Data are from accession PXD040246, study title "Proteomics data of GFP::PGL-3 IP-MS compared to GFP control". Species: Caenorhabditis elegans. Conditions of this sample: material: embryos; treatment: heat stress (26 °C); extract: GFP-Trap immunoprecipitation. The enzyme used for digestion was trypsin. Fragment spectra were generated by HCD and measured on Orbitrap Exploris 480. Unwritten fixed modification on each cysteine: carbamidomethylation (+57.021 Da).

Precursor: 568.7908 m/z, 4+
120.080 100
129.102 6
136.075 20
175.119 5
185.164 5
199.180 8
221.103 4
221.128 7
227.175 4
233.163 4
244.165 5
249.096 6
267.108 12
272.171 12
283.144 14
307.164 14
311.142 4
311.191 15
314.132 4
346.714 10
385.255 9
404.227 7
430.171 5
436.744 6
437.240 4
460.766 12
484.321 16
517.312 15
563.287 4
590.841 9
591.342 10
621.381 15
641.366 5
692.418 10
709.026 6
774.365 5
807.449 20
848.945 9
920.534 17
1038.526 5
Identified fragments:
y1: 175.119
y2: 272.171
y3: 385.255
y4: 484.321
y5: 621.381
y5²⁺: 311.191
y6: 692.418
y6²⁺: 346.714
y7: 807.449
y7²⁺: 404.227
y8: 920.534
y8²⁺: 460.766
y9²⁺: 517.312
y10²⁺: 590.841
y11²⁺: 641.366
y18³⁺: 709.026
b2: 311.142
a2: 283.144
LI-CO internal: 199.180
LI internal: 227.175
EH-H2O internal: 249.096
EH internal: 267.108
PDT internal: 314.132
YEH internal: 430.171
imm F: 120.080
imm Y: 136.075
y10²⁺ isotope: 591.342
Suggested sequence: FYEHPDTTTFLIDAHVIPR, probability 0.99
Modified residues: none | Bonds covered: 13 of 18 | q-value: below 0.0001 | Species: Caenorhabditis elegans | Neutral mass: 2271.134 Da | Residues whose order the peaks leave open: E3-T8